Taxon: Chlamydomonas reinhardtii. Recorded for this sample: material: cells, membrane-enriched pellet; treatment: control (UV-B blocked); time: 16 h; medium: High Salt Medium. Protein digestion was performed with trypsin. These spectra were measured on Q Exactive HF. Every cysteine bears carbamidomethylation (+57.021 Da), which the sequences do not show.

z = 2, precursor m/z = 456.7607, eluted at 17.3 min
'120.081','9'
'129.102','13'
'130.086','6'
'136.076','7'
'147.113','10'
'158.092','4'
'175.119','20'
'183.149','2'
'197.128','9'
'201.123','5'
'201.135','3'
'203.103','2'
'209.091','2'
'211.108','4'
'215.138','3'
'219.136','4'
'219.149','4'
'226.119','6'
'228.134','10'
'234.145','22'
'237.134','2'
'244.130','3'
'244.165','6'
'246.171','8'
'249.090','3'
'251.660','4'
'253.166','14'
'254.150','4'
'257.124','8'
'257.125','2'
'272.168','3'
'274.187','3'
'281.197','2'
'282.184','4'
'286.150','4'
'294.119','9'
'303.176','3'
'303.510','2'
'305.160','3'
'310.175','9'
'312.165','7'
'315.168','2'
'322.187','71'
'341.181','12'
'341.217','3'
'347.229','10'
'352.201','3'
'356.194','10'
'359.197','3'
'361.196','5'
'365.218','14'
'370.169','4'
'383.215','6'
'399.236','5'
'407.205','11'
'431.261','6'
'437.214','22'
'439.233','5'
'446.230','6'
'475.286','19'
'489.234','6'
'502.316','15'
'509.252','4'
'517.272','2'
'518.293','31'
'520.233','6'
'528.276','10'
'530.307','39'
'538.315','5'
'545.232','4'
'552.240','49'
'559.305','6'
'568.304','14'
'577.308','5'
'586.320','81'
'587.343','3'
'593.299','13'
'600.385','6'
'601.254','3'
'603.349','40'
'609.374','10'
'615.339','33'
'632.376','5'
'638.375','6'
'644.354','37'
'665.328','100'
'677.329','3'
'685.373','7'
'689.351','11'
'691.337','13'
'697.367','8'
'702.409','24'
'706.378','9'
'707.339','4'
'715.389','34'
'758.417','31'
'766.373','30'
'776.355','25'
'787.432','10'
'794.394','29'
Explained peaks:
147.113,y1 +K
234.145,y2 +S
347.229,y3 +I
475.286,y4 +Q
603.349,y5 +Q
702.409,y6 +V
211.108,b2 +[Gln->pyro-Glu]-QV
310.175,b3 +V
129.102,y1-18
130.086,y1-17
586.320,y5-17
282.184,a3
Candidate peptides:
- [Gln->pyro-Glu]-QVVQQISK (confidence 0.99)
Formula: C40H69N11O13
Calculated mass: 911.5076 Da
Precursor mass error: -0.9 ppm
Taxon: Chlamydomonas reinhardtii
Measured neutral mass: 911.507 Da